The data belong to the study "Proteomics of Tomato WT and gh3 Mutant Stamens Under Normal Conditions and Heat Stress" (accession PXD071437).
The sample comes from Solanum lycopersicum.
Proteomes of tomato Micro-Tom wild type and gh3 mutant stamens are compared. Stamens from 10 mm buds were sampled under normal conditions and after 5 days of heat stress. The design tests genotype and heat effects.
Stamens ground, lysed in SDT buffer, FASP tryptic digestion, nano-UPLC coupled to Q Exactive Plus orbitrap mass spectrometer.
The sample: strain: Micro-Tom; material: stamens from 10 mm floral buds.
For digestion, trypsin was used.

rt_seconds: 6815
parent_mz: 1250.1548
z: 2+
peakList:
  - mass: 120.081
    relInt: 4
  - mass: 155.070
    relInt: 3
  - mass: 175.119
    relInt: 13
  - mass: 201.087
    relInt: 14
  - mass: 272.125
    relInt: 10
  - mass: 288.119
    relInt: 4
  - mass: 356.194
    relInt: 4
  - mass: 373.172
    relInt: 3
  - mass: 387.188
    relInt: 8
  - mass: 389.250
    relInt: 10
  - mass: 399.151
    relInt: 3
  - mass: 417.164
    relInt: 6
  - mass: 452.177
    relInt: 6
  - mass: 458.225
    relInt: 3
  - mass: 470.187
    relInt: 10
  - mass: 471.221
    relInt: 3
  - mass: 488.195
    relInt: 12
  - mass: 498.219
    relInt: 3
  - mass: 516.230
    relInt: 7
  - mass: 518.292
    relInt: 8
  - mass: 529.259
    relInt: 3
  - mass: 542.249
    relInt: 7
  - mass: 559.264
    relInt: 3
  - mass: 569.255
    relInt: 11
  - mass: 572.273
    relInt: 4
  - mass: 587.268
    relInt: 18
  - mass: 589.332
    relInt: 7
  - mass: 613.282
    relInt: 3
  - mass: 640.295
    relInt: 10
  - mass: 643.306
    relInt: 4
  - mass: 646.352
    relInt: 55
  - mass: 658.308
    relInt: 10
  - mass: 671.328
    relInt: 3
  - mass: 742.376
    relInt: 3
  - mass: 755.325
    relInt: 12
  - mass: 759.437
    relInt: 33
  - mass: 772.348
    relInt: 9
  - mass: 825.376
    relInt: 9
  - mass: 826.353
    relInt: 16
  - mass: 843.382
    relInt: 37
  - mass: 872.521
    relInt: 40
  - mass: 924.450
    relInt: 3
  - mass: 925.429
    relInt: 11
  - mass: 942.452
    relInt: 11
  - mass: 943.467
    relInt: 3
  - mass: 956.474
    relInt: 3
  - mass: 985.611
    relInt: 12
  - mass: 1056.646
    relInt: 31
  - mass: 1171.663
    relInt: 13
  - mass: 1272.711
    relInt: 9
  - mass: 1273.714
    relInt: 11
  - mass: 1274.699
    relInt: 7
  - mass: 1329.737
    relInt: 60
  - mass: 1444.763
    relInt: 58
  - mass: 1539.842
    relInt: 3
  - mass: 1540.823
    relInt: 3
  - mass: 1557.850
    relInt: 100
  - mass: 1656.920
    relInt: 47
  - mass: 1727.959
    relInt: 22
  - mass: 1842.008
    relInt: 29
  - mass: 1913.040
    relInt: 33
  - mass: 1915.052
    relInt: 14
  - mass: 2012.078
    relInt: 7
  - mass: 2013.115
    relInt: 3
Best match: AEATDVANAVLDGTDAILLGAETLR
Reliability: very strong
Calculated monoisotopic mass: 2498.2864 Da; Backbone bonds with an ion: 22 of 24; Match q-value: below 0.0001; Stretches of unproven order: A1-E2, T23-L24
Ion assignments: 175.119 -> y1, 201.087 -> b2, 272.125 -> b3, 288.119 -> int ATD, 356.194 -> int VANA, 373.172 -> b4, 387.188 -> int ATDV, 389.250 -> y3, 417.164 -> int EATD, 470.187 -> b5-H2O, 488.195 -> b5, 518.292 -> y4, 569.255 -> b6-H2O, 587.268 -> b6, 589.332 -> y5, 640.295 -> b7-H2O, 646.352 -> y6, 658.308 -> b7, 755.325 -> b8-NH3, 759.437 -> y7, 772.348 -> b8, 825.376 -> b9-H2O, 826.353 -> b9-NH3, 843.382 -> b9, 872.521 -> y8, 924.450 -> b10-H2O, 925.429 -> b10-NH3, 942.452 -> b10, 985.611 -> y9, 1056.646 -> y10, 1171.663 -> y11, 1272.711 -> y12, 1273.714 -> y12 M+1, 1329.737 -> y13, 1444.763 -> y14, 1539.842 -> y15-H2O, 1540.823 -> y15-NH3, 1557.850 -> y15, 1656.920 -> y16, 1727.959 -> y17, 1842.008 -> y18, 1913.040 -> y19, 2012.078 -> y20